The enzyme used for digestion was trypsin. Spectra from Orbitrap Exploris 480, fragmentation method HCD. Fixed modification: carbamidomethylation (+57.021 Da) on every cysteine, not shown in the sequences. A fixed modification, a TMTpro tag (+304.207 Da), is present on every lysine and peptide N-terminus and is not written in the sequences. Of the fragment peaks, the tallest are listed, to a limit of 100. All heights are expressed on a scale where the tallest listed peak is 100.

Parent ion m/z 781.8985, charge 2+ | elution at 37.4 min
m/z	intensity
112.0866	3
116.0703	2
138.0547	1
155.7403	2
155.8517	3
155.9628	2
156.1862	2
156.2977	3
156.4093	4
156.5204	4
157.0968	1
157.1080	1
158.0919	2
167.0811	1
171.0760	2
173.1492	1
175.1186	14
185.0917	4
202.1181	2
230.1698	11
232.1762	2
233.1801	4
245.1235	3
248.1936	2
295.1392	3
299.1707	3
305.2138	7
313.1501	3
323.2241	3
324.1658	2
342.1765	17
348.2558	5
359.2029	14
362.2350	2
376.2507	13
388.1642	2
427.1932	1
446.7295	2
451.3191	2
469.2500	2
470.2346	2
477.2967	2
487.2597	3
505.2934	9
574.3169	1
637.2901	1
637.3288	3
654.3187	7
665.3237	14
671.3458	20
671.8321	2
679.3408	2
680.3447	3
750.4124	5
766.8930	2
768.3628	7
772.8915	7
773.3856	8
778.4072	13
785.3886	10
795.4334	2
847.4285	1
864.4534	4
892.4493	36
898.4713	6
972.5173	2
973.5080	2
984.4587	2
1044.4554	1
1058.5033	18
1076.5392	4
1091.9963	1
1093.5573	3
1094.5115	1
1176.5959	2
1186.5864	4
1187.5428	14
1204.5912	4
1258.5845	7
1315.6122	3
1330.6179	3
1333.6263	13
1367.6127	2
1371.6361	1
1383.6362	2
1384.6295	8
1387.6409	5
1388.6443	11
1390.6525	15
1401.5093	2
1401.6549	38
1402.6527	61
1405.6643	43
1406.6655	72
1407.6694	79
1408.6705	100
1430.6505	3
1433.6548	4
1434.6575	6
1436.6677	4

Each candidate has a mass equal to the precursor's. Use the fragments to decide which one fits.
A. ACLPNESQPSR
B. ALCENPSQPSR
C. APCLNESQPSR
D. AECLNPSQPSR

Final answer: D, AECLNPSQPSR. The b and y ion matches total 7 for A, 11 for B, 7 for C and 15 for D.

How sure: very high
Fragment annotation:
ion	m/z
y1	175.1186
y3	359.2029
y4	487.2597
y6	671.3458
y7	785.3886
y8	898.4713
y9	1058.5033
y10	1187.5428
b1	376.2507
b2	505.2934
b3	665.3237
b4	778.4072
b5	892.4493
b7	1076.5392
b8	1204.5912
y1-H2O	157.1080
y1-NH3	158.0919
y2-NH3	245.1235
y3-NH3	342.1765
y4-H2O	469.2500
y4-NH3	470.2346
y6-NH3	654.3187
y7-NH3	768.3628
b8-H2O	1186.5864
a1	348.2558
a2	477.2967
a3	637.3288
a4	750.4124
a5	864.4534
a8	1176.5959
parent-H2O^2+	772.8915
parent-NH3^2+	773.3856
int. PSQ-H2O	295.1392
int. PSQ	313.1501
int. CLN	388.1642
int. NPSQ	427.1932
imm R-NH3	112.0866
cleaved tag	305.2138